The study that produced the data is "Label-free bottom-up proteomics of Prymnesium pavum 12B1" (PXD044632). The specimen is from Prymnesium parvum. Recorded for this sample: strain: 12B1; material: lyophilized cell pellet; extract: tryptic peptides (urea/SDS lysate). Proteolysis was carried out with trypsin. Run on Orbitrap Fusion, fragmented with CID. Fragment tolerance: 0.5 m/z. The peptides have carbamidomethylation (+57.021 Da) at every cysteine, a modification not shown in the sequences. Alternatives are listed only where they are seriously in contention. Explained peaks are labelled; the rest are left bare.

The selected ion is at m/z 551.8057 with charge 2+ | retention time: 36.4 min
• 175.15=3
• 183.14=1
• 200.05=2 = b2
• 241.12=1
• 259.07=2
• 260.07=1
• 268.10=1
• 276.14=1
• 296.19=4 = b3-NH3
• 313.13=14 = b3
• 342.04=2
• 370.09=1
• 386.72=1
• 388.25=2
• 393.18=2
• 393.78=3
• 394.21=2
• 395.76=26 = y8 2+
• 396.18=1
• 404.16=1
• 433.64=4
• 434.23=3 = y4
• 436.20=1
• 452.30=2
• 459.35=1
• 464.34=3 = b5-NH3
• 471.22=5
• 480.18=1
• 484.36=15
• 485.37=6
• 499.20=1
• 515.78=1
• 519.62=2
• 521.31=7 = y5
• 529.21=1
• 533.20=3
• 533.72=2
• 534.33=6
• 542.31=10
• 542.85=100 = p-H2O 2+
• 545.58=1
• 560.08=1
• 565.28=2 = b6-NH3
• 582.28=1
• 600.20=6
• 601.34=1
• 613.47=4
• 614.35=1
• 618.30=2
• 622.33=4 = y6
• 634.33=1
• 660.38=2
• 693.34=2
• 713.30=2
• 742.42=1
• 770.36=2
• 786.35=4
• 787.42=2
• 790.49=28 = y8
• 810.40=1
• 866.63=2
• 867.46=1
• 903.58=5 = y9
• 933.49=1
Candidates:
1) QALPATSSSIK [99%]
Modifications: none
Molecular formula: C47H83N13O17
Precursor error: -5.6 ppm
Bond coverage: 5 of 10
Protein: sphingolipid C(9)-methyltransferase (AB1Y20_010537, A0AB34IQ06)
Location: 145-155
Taxon: Prymnesium parvum
Residues whose order the peaks leave open: Q1-A2, P4-A5, S8-K11